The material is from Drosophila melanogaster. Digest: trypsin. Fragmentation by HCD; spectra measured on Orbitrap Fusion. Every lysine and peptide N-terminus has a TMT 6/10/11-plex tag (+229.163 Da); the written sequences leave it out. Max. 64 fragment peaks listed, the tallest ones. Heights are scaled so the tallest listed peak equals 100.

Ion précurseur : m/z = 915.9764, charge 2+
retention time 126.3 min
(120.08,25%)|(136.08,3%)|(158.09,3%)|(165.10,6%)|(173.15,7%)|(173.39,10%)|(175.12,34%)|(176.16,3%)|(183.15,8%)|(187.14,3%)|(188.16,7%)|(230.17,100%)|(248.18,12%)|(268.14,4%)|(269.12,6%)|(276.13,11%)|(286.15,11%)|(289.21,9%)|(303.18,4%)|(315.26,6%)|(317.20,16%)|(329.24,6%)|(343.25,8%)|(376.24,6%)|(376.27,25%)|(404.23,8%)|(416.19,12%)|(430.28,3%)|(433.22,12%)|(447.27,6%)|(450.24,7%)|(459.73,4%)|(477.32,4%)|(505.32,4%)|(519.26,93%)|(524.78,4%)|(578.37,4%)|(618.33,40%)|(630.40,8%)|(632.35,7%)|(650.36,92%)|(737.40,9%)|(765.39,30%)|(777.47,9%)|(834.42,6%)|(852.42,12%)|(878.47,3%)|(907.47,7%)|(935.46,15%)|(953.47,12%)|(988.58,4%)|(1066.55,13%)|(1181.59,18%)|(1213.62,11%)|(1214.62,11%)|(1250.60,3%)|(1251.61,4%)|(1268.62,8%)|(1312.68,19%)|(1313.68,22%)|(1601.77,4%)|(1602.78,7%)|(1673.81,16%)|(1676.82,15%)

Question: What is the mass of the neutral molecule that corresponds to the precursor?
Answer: Neutral mass: 1829.938 Da; formula: (m/z − 1.00728) × 2.

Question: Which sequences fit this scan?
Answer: SSDVFSTIDSIFQR
How sure: confident, 99%

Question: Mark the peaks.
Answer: 120.08 is imm F, 158.09 is y1-NH3, 175.12 is y1, 230.17 is cleaved tag, 276.13 is int. FQ, 286.15 is y2-NH3, 289.21 is a1, 303.18 is y2, 317.20 is b1, 376.24 is a2, 404.23 is b2, 433.22 is y3-NH3, 450.24 is y3, 519.26 is b3, 524.78 is y9-H2O++, 618.33 is b4, 632.35 is y5-H2O, 650.36 is y5, 737.40 is a5, 765.39 is b5, 834.42 is b6-H2O, 852.42 is b6, 878.47 is y7, 935.46 is b7-H2O, 953.47 is b7, 1066.55 is b8, 1181.59 is b9, 1213.62 is y10, 1214.62 is y10 iso1, 1250.60 is b10-H2O, 1251.61 is b10-H2O iso1, 1268.62 is b10, 1312.68 is y11, 1313.68 is y11 iso1

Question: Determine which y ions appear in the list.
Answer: y1, y2, y3, y5, y7, y10 and y11.